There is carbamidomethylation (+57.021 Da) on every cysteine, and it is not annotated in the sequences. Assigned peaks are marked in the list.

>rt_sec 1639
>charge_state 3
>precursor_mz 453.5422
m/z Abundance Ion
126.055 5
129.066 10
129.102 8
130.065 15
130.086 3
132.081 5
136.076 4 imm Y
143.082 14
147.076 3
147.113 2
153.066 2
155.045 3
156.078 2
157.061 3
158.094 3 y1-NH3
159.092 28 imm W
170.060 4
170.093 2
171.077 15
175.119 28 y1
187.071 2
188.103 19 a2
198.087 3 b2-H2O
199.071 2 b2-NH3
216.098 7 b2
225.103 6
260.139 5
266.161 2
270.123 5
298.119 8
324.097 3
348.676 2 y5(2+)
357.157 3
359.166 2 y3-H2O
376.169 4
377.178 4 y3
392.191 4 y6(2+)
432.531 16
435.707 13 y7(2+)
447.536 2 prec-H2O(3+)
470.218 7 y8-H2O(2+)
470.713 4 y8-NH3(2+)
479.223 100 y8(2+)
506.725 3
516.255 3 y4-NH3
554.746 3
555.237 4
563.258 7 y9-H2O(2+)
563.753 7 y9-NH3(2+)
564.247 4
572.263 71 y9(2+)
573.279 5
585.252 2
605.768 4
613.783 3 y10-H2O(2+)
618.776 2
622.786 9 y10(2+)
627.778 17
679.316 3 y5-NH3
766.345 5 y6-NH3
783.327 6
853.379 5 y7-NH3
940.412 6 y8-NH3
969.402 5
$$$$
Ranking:
* NTWSSSYRSDR, 0.99
Modified residues: none | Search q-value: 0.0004 | Measured neutral mass: 1357.605 Da | Residues the ladder does not order: Y7-R8, S9-D10

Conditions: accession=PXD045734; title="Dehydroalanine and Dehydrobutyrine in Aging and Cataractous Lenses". The origin of the sample is Homo sapiens. Experimental condition: material: lens fiber cells; extract: urea-insoluble fraction; lens region: outer nucleus. The protein sample was treated with trypsin for digestion. Spectra were acquired by HCD fragmentation; the instrument was Q Exactive.